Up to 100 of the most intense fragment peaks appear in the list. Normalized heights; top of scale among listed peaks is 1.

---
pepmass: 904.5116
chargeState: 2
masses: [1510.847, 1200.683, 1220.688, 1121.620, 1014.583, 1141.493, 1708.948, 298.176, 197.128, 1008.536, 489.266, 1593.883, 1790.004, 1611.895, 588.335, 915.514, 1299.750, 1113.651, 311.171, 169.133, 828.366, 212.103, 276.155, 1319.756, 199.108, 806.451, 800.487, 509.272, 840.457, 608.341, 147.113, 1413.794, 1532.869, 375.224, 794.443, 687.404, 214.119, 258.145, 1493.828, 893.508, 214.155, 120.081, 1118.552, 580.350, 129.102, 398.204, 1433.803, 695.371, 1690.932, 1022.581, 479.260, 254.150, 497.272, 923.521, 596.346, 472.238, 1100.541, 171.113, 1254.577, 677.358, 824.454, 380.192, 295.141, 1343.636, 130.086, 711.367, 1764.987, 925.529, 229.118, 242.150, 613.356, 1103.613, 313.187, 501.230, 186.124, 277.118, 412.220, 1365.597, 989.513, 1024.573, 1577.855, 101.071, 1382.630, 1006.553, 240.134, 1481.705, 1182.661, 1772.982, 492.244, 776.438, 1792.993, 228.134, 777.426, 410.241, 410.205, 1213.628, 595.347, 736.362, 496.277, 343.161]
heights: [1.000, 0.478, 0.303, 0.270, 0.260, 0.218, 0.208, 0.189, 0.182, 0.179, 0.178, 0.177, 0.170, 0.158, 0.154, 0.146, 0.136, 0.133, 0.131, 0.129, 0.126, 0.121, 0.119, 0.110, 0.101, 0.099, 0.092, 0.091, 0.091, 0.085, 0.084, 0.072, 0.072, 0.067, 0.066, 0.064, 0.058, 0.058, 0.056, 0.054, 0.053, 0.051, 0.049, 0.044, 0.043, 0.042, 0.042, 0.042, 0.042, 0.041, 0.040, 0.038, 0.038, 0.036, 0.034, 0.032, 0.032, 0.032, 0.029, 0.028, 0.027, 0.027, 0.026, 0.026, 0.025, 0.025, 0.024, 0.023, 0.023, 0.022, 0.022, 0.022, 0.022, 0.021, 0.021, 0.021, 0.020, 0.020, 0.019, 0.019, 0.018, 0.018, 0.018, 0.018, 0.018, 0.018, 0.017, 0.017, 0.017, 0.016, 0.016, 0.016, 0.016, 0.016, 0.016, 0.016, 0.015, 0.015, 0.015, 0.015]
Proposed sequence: VPTPNVSVVDLVVNVEK
Reliability: almost certain, 99%
Modified residues: none; Intensity explained: 79%; Backbone bonds with an ion: 16 of 16; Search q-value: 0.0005; Protein: Glyceraldehyde-3-phosphate dehydrogenase (LOC107796678, A0A1S4AE99); Position in protein: 319-335; Observed mass: 1807.009 Da
Explained peaks:
  147.113 y_1
  276.155 y_2
  375.224 y_3
  489.266 y_4
  588.335 y_5
  687.404 y_6
  800.487 y_7
  915.514 y_8
  1014.583 y_9
  1113.651 y_10
  1200.683 y_11
  1299.750 y_12
  1413.794 y_13
  1510.847 y_14
  1611.895 y_15
  806.451 y_15(2+)
  1708.948 y_16
  197.128 b_2
  298.176 b_3
  509.272 b_5
  608.341 b_6
  695.371 b_7
  794.443 b_8
  893.508 b_9
  1008.536 b_10
  1121.620 b_11
  1220.688 b_12
  1319.756 b_13
  1433.803 b_14
  1532.869 b_15
  129.102 y_1-18
  130.086 y_1-17
  258.145 y_2-18
  472.238 y_4-17
  1493.828 y_14-17
  1593.883 y_15-18
  1690.932 y_16-18
  492.244 b_5-17
  677.358 b_7-18
  1103.613 b_11-18
  169.133 a_2
  171.113 int. PT-28
  186.124 int. NV-28
  199.108 int. PT
  212.103 int. PN
  214.119 int. NV
  229.118 int. DL
  311.171 int. PNV
  313.187 int. VVN
  343.161 int. NVE
  398.204 int. PNVS
  410.205 int. PTPN
  412.220 int. TPNV
  497.272 int. PNVSV

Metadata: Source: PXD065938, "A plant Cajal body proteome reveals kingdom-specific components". Organism: Nicotiana benthamiana. Conditions of this sample: material: leaf nuclear fractions and isolated Cajal bodies; extract: fluorescence-activated sorted nuclei and particles, crosslink reversed; method: label-free, Orbitrap Exploris 480, top20 HCD; pooled peak list. The protein sample was treated with trypsin for digestion. Note that fragments of known charge are reported as if singly charged.